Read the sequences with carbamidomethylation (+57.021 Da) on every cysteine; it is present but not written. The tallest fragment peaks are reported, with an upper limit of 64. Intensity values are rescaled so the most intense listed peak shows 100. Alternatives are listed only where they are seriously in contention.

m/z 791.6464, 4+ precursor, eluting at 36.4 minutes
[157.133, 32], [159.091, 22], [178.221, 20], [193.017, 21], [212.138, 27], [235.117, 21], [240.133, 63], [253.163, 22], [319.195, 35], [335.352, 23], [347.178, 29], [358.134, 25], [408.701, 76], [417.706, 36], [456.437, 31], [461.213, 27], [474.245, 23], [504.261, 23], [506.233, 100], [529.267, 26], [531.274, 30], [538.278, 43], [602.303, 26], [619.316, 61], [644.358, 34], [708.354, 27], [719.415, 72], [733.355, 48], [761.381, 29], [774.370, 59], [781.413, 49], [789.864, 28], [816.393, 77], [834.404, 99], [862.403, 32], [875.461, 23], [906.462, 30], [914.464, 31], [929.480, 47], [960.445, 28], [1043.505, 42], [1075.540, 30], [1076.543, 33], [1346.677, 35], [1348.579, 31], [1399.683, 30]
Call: [Delta:H(2)C(2)]-VNEHLNTLQQAAIKNENLFDHLM[Oxidation]EATK 40%; else something unlisted 60%
Precursor neutral mass: 3162.556 Da
Assigned peaks:
- 319.20: y3 +ATK
- 708.35: y6 +LM[Oxidation]E
- 960.45: y8 +DH
- 240.13: b2 +[Delta:H(2)C(2)]-VN
- 506.23: b4 +EH
- 619.32: b5 +L
- 733.36: b6 +N
- 834.40: b7 +T
- 417.71: b7++
- 474.25: b8++ +L
- 1075.54: b9 +Q
- 538.28: b9++
- 602.30: b10++ +Q
- 531.27: y5-CH4SO
- 644.36: y6-CH4SO
- 781.41: y7-CH4SO
- 1043.51: y9-CH4SO
- 1399.68: y12-CH4SO
- 816.39: b7-H2O
- 408.70: b7-H2O++
- 929.48: b8-H2O
- 529.27: b9-H2O++
- 906.46: b16-H2O++
- 212.14: a2
- 358.13: internal NEN
- 1076.54: b9 M+1

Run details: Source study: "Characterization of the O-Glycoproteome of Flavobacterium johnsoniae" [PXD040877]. Species: Flavobacterium johnsoniae UW101. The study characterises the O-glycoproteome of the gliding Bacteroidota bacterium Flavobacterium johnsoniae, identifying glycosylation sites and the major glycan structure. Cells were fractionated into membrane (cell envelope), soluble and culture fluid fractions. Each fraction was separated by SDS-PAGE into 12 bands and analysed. Sample conditions: strain: UW101; material: soluble fraction; extract: SDS-PAGE gel bands, trypsin digest. The enzyme used for digestion was trypsin. The data come from Orbitrap Fusion Lumos.